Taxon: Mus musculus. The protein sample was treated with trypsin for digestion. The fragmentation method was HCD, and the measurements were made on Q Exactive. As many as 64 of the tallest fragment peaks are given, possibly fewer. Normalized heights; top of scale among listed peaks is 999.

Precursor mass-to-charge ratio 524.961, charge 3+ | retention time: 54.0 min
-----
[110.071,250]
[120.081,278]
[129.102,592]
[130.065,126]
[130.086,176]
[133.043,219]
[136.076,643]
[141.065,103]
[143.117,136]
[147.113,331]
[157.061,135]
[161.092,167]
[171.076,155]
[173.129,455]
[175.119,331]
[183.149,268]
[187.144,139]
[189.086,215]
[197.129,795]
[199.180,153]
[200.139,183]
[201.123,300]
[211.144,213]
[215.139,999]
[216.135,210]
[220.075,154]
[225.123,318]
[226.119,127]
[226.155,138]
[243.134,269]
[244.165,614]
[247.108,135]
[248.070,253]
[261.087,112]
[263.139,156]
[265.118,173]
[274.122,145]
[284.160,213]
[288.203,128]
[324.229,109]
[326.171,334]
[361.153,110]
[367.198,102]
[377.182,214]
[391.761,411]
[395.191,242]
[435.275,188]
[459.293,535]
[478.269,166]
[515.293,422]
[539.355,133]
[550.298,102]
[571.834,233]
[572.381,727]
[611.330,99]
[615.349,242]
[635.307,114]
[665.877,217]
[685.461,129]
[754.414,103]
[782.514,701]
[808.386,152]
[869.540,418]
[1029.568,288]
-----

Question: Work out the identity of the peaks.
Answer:
- 147.113: y1
- 244.165: y2
- 459.293: y4
- 572.381: y5
- 685.461: y6
- 782.514: y7
- 391.761: y7++
- 869.540: y8
- 435.275: y8++
- 1029.568: y9
- 515.293: y9++
- 571.834: y10++
- 615.349: y11++
- 665.877: y12++
- 243.134: b2
- 129.102: y1-H2O
- 130.086: y1-NH3
- 226.155: y2-H2O
- 225.123: b2-H2O
- 326.171: b3-H2O
- 215.139: a2
- 161.092: int TS-CO
- 171.076: int TS-H2O
- 173.129: int SI-CO
- 183.149: int PI-CO
- 189.086: int TS
- 201.123: int SI
- 211.144: int PI
- 216.135: int SK
- 220.075: int C(cam)S-CO
- 248.070: int C(cam)S
- 274.122: int IC(cam)
- 324.229: int PII
- 361.153: int SIC(cam)
- 539.355: int PIISK
- 133.043: imm(C(cam))

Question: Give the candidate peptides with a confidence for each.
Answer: {"ELTSIC(cam)SPIISKPK": 0.99}